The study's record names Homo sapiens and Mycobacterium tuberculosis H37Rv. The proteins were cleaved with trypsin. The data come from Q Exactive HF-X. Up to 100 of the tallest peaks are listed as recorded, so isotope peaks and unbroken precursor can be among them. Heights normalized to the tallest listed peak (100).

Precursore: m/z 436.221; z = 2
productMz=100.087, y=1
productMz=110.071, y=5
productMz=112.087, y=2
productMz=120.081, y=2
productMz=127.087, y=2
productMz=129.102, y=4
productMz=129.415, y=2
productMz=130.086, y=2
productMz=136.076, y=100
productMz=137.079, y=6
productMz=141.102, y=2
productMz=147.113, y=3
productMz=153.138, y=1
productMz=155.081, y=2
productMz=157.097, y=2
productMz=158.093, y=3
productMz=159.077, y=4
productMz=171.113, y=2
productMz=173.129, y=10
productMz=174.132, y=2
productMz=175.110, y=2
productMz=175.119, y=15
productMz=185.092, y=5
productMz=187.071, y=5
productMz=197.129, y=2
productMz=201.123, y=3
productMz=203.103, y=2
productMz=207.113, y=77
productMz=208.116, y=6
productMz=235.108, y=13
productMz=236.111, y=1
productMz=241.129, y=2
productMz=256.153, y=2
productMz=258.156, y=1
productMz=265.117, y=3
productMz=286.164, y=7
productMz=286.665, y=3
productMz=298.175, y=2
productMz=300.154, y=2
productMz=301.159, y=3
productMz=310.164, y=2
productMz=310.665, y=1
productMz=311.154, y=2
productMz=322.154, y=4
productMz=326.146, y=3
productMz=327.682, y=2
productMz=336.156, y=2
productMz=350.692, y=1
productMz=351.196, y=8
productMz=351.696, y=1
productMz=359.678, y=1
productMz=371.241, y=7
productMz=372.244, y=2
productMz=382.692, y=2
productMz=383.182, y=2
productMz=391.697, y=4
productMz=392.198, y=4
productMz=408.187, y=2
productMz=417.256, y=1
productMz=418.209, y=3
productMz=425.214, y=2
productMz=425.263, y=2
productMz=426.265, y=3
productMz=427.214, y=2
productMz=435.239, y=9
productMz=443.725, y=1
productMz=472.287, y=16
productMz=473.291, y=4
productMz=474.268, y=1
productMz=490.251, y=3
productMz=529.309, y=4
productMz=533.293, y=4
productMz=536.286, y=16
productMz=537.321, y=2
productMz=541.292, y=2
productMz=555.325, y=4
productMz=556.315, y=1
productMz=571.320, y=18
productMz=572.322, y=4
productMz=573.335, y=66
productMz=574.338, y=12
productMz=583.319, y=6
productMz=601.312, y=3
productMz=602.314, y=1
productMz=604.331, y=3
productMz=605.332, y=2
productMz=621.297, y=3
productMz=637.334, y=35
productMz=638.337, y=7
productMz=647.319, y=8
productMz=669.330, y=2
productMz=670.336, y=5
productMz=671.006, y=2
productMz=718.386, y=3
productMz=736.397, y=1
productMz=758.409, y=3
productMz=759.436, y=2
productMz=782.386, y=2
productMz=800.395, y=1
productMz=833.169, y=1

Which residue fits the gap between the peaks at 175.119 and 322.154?
Gap 147.035: methionine (M) with oxidation, residue mass 147.035.

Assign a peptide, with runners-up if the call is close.
1. AYTTLM(+15.99)R - 0.98

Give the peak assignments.
175.119 = y1 | 322.154 = y2 | 536.286 = y4 | 637.334 = y5 | 800.395 = y6 | 235.108 = b2 | 336.156 = b3 | 158.093 = y1-NH3 | 258.156 = y2-CH4SO | 371.241 = y3-CH4SO | 418.209 = y3-NH3 | 472.287 = y4-CH4SO | 573.335 = y5-CH4SO | 310.164 = y5-H2O²⁺ | 736.397 = y6-CH4SO | 782.386 = y6-H2O | 391.697 = y6-H2O²⁺ | 207.113 = a2 | 427.214 = p-H2O²⁺ | 185.092 = internal TT-H2O | 203.103 = internal TT | 265.117 = internal YT | 112.087 = immonium R-NH3 | 136.076 = immonium Y | 137.079 = immonium Y+i | 208.116 = a2+i | 236.111 = b2+i | 310.665 = y5-H2O²⁺+i | 372.244 = y3-CH4SO+i | 392.198 = y6-H2O²⁺+i | 473.291 = y4-CH4SO+i | 574.338 = y5-CH4SO+i | 638.337 = y5+i

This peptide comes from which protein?
DUF4389 domain-containing protein (A4S10_01986, A0A066RZL1, Mycobacterium tuberculosis), residues 199 to 205 (not unique: other genes encoding it, 1).